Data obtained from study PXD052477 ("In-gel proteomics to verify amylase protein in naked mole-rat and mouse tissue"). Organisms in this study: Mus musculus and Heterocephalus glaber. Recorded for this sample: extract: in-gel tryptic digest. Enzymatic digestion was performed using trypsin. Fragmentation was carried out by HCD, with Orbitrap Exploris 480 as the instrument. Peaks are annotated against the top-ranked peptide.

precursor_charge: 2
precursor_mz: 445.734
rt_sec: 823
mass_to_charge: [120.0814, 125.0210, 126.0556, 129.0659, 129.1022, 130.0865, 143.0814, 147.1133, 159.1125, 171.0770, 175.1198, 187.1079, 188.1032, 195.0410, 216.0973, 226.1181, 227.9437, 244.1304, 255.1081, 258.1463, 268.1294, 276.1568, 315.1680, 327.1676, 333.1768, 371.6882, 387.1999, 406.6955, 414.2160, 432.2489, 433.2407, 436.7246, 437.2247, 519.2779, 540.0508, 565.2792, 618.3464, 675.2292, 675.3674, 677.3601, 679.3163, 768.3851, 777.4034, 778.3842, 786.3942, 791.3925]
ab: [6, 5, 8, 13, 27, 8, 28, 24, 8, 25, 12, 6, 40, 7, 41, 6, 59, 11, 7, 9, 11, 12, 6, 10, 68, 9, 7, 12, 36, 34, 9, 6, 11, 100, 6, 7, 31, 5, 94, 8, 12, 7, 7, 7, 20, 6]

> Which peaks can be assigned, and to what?
  147.1133 y1 +K
  276.1568 y2 +Q(deam)
  333.1768 y3 +G
  432.2489 y4 +V
  519.2779 y5 +S
  618.3464 y6 +V
  675.3674 y7 +G
  216.0973 b2 +NT
  129.1022 y1-H2O
  130.0865 y1-NH3
  258.1463 y2-H2O
  315.1680 y3-H2O
  255.1081 b3-H2O
  188.1032 a2
  436.7246 prec-H2O²⁺
  437.2247 prec-NH3²⁺
  159.1125 internal VS-CO
  187.1079 internal VS
  226.1181 internal GVS-H2O
  244.1304 internal GVS

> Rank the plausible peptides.
NTGVSVGQ(deam)K - almost certain

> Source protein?
Opioid binding protein/cell adhesion molecule-like (Opcml, G5E8G3, Mus musculus), residues 231 to 239; the same sequence is also encoded elsewhere (other genes: 2).

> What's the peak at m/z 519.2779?
For m/z 519.2779, the assignment is y5: the last 5 residues (SVGQK), charge 1+.